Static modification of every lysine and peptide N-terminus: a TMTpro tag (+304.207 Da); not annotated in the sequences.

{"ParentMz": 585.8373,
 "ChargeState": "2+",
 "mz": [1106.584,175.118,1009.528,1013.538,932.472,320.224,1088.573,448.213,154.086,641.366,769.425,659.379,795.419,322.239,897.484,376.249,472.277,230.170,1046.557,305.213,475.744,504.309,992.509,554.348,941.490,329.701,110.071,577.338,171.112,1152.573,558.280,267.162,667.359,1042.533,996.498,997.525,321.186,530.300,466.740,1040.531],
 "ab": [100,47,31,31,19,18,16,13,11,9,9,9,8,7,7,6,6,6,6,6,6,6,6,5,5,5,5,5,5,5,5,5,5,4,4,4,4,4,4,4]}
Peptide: AQHQLNR
Match confidence: 0.98
Other contenders: -
Chemical formula: C43[13C]7H84N16[15N]2O14; Theoretical neutral mass: 1169.6590 Da; Share of listed intensity explained: 23%; Species: Mus musculus; Order not fixed by the main ion series: L5-N6
Identified fragments: 110.071 = immonium H; 175.118 = y_1; 305.213 = tag ion; 376.249 = b_1; 504.309 = b_2; 530.300 = y_4; 641.366 = b_3; 667.359 = y_5; 769.425 = b_4; 795.419 = y_6

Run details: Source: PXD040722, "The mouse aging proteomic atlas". The sample is from Mus musculus. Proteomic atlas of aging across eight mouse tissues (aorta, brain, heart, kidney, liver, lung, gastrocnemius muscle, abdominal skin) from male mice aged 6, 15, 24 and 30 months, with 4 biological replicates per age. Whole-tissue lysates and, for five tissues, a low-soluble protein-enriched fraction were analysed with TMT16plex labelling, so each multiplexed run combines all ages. The sample: strain: C57BL/6J; genotype: wild type; mixed in run: ages 6, 15, 24 and 30 months. Enzymatic digestion was performed using trypsin. The instrument used was Orbitrap Fusion Lumos.